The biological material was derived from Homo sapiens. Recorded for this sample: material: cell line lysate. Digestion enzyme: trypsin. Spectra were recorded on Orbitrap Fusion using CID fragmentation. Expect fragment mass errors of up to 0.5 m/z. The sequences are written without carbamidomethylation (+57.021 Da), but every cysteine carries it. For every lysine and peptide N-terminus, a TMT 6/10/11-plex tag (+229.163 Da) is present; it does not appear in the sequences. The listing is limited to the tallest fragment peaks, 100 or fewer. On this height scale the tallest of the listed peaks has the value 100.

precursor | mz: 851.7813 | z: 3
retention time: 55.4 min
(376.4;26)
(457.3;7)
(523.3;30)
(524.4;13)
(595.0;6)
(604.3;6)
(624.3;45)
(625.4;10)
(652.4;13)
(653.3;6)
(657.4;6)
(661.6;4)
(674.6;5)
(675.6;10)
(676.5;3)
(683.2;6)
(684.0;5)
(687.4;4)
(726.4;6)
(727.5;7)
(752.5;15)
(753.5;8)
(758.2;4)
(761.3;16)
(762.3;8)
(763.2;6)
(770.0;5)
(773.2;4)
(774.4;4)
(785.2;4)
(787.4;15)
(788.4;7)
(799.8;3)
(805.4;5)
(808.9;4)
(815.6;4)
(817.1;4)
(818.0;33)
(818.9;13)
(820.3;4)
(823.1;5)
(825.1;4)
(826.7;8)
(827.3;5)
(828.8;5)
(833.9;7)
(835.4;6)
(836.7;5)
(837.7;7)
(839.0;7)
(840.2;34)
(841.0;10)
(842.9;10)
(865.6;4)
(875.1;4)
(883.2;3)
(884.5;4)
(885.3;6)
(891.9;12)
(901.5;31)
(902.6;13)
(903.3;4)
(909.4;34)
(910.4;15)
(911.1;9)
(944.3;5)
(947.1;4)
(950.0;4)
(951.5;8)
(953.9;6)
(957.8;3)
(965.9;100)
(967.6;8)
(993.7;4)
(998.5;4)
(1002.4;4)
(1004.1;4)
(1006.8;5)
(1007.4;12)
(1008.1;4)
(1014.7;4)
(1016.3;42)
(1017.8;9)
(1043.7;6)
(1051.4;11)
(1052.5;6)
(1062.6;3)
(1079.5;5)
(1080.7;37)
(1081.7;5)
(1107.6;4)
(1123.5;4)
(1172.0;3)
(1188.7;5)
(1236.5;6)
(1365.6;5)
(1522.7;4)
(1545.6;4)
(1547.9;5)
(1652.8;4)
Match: NLFASFPTEESSINYTFK
Confidence in the match: confident, 99%
Mods: only the fixed ones
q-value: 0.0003
Source protein: E3 SUMO-protein ligase RanBP2 (RANBP2, P49792)
Position in protein: 2595-2612
Species: Homo sapiens
Precursor neutral mass: 2552.322 Da
Matched peaks:
- y1 +K, 376.4
- y2 +F, 523.3
- y3 +T, 624.3
- y4 +Y, 787.4
- y5 +N, 901.5
- y6 +I, 1014.7
- y8 +SS, 1188.7
- y12++, 823.1
- b2 +NL, 457.3
- b3 +F, 604.3
- b6 +ASF, 909.4
- b8 +PT, 1107.6
- b9 +E, 1236.5
- b10 +E, 1365.6
- b13 +SSI, 1652.8
- b15++ +NY, 965.9
- b16++ +T, 1016.3
- b4-H2O, 657.4
- b12-NH3, 1522.7
- b12-H2O++, 761.3
- b13-H2O++, 818.0
- b17-H2O++, 1080.7
- y2 isotope, 524.4
- y3 isotope, 625.4
- y4 isotope, 788.4
- y5 isotope, 902.6
- b6 isotope, 910.4